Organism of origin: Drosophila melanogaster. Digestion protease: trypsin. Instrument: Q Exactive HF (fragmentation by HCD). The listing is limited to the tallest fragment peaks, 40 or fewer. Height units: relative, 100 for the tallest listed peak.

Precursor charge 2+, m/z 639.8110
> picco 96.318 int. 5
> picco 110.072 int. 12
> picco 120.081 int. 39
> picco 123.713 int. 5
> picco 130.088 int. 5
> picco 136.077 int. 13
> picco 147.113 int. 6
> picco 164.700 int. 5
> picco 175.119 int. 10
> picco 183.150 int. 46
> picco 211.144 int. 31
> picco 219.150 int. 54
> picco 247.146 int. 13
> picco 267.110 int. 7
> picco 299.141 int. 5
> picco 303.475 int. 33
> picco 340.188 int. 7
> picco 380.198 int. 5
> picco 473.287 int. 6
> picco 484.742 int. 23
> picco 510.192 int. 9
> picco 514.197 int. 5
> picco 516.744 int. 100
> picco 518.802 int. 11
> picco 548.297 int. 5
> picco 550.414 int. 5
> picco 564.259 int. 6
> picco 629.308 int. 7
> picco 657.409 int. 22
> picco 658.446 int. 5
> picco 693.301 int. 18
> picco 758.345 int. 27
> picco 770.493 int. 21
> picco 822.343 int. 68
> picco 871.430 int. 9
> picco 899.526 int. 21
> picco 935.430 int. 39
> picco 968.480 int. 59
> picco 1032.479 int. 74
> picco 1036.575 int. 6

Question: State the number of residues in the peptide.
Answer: Its length is 10 residues.

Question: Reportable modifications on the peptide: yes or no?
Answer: Yes, it bears oxidation on M7.

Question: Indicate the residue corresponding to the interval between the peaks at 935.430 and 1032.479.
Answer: The spacing comes out at 97.049. That corresponds to proline (P), residue mass 97.053.

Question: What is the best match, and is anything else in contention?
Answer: {"FVPLEEM(ox)QNR": "99%"}

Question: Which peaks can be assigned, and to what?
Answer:
imm(F)	120.08
y1	175.12
internal-PL-CO	183.15
internal-PL	211.14
a2	219.15
b2	247.15
internal-PLE	340.19
y8-CH4SO 2+	484.74
y8 2+	516.74
y4	564.26
y5	693.30
y6-CH4SO	758.35
y6	822.34
y7-CH4SO	871.43
y7	935.43
y8-CH4SO	968.48
y8	1032.48
Probably co-isolated: NEHEIAILGQR (2+, m/z 640.34): y4 473.29, b4 510.19, y6 657.41, y7 770.49